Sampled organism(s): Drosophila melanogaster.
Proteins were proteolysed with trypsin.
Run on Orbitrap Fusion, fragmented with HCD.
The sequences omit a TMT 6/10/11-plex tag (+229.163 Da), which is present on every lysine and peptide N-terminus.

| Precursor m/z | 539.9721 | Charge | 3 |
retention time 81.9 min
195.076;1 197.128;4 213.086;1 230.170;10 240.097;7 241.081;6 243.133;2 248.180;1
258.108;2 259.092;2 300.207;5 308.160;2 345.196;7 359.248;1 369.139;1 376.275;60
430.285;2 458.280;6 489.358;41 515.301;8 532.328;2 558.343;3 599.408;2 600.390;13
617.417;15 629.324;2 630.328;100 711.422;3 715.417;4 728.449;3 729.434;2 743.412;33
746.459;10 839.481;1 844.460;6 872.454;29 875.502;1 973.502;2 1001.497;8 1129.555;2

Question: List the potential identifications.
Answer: DLGDLEEQLK
Confidence: 99%

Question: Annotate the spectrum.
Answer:
mz,ion
376.275,y1
489.358,y2
617.417,y3
746.459,y4
875.502,y5
345.196,b1
458.280,b2
515.301,b3
630.328,b4
743.412,b5
872.454,b6
1001.497,b7
1129.555,b8
359.248,y1-NH3
599.408,y3-H2O
600.390,y3-NH3
728.449,y4-H2O
729.434,y4-NH3
430.285,a2
715.417,a5
844.460,a6
973.502,a7
240.097,internal EQ-H2O
241.081,internal EE-H2O
243.133,internal LE
258.108,internal EQ
259.092,internal EE
230.170,cleaved tag

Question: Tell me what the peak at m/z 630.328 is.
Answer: m/z 630.328 is assigned as b4, that is, the first 4 residues (DLGD), charge 1+.

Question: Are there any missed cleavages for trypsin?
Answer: Zero.

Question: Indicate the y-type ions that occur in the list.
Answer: y1, y2, y3, y4 and y5.